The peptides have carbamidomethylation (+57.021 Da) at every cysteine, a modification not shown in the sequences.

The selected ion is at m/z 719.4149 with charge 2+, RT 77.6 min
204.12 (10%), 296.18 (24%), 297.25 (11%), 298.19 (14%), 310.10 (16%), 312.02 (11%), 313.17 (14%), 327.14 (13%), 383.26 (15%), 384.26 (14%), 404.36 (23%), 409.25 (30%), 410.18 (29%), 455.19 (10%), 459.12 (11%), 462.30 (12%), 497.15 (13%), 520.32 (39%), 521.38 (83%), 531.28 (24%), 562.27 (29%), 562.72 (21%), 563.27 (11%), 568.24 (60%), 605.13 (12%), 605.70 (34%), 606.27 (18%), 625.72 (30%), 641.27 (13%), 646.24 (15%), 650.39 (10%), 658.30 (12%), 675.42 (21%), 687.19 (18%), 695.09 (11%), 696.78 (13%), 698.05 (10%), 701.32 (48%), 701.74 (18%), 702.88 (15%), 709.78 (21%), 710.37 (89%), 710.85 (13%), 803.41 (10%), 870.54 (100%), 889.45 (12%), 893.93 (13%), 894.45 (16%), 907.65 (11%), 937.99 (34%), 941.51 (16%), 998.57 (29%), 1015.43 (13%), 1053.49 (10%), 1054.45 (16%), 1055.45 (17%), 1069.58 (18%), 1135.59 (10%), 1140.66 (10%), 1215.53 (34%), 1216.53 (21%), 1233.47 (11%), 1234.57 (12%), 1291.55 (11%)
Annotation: {"298.19": "b3", "531.28": "y5", "568.24": "b7", "710.37": "precursor-H2O 2+", "870.54": "y8", "889.45": "b10-H2O", "907.65": "b10", "941.51": "y9", "998.57": "y10", "1069.58": "y11", "1140.66": "y12"}
Rank 1: ALIAAGAPLEPVTSK (0.99)
PTMs: none
Molecular formula: C65H112N16O20
Calculated monoisotopic mass: 1436.8239 Da
Explained intensity: 28%
Cleavages seen: 6 of 14
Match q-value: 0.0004
Protein: Anoctamin transmembrane domain-containing protein (AB1Y20_007017, A0AB34J212)
Residues: 353-367
Species: Prymnesium parvum
Residues the ladder does not order: A1-I3, P8-E10, P11-K15

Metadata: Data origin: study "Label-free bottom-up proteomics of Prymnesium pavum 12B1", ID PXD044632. Source species: Prymnesium parvum. Recorded for this sample: strain: 12B1; material: lyophilized cell pellet; extract: tryptic peptides (urea/SDS lysate). Protein cleavage by trypsin. The instrument was Orbitrap Fusion, and the fragmentation method was CID. MS2 resolution: low (0.5 m/z tolerance).